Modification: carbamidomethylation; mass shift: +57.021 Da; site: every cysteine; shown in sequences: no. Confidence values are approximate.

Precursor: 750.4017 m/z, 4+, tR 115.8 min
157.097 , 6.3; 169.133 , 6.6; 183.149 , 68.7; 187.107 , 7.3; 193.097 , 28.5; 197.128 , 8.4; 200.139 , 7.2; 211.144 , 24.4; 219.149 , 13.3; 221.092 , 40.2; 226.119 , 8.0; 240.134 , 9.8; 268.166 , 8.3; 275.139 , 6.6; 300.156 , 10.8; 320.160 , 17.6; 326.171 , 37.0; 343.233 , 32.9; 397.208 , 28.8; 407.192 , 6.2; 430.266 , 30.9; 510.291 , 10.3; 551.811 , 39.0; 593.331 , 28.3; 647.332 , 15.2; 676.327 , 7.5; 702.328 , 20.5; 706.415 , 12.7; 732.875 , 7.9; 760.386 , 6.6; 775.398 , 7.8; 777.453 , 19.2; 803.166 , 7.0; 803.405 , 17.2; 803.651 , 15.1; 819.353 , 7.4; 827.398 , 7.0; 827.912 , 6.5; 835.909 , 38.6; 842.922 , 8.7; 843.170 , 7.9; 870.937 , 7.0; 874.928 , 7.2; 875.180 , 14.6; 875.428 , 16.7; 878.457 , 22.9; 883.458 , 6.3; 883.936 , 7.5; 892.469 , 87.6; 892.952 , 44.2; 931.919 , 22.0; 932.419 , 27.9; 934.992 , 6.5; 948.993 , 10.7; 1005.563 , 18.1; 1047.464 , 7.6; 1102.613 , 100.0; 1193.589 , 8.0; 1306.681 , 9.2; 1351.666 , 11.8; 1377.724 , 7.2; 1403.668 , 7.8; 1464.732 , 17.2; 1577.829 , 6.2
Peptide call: GYVSADKNRPEDAPIGLIPIDAIYSPVK
P(correct): 0.90
Lower-ranked matches: none in contention
Molecular formula: C136H216N34O42
Calculated monoisotopic mass: 2997.5811 Da
Error: -1.1 ppm
Intensity explained: 65%
Cleavages seen: 13 of 27
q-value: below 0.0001
Protein: DNA-directed RNA polymerase subunit alpha (rpoA, Q5LW32)
Marked peaks: 169.133 = internal-PV-CO; 183.149 = internal-PI-CO; 187.107 = internal-VS; 193.097 = a2+; 197.128 = internal-PV; 211.144 = internal-PI; 221.092 = b2+; 268.166 = internal-PIG; 300.156 = internal-IDA; 320.160 = b3+; 326.171 = internal-PID; 343.233 = y3+; 397.208 = internal-DAPI; 407.192 = b4+; 430.266 = y4+; 510.291 = internal-PIDAI; 551.811 = y10++; 593.331 = y5+; 702.328 = b13++; 706.415 = y6+; 777.453 = y7+; 827.398 = b16-NH3++; 835.909 = b16++; 883.936 = b17-NH3++; 892.469 = y8+; 948.993 = b18++; 1005.563 = y9+; 1102.613 = y10+

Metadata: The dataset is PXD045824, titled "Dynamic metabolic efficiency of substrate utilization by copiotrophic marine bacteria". The study covers Alteromonas macleodii and Ruegeria pomeroyi DSS-3. Proteolysis was carried out with trypsin. The spectra were recorded on Orbitrap Fusion.